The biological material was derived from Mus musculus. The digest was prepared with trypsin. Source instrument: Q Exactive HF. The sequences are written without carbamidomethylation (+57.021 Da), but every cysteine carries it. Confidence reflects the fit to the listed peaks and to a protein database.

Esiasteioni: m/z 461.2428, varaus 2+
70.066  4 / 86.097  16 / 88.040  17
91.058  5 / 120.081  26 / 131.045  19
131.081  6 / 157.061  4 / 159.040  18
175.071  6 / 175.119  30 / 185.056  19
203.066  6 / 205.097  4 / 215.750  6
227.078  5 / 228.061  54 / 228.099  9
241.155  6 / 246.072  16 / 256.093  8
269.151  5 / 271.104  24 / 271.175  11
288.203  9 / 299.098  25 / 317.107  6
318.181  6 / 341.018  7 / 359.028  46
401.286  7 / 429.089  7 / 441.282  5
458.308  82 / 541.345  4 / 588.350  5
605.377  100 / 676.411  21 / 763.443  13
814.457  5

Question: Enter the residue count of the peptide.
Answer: It has 8 residues.

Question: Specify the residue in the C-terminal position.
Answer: Arginine (R)

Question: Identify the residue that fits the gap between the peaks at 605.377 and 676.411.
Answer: Observed difference: 71.034. Matching residue: alanine (A). Residue mass: 71.037.

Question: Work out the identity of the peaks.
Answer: y1 +R at 175.119, y2 +L at 288.203, y3 +L at 401.286, y4 +G at 458.308, y5 +F at 605.377, y6 +A at 676.411, y7 +S at 763.443, b1 +[Carbamyl]-D at 159.040, b2 +S at 246.072, b3 +A at 317.107, y2-NH3 at 271.175, y4-NH3 at 441.282, y5-NH3 at 588.350, b2-H2O at 228.061, b3-H2O at 299.098, a1 at 131.045, int. FG at 205.097, int. FGL at 318.181, imm L/I at 86.097, imm D at 88.040, imm F at 120.081

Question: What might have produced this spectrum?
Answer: [Carbamyl]-DSAFGLLR, 90%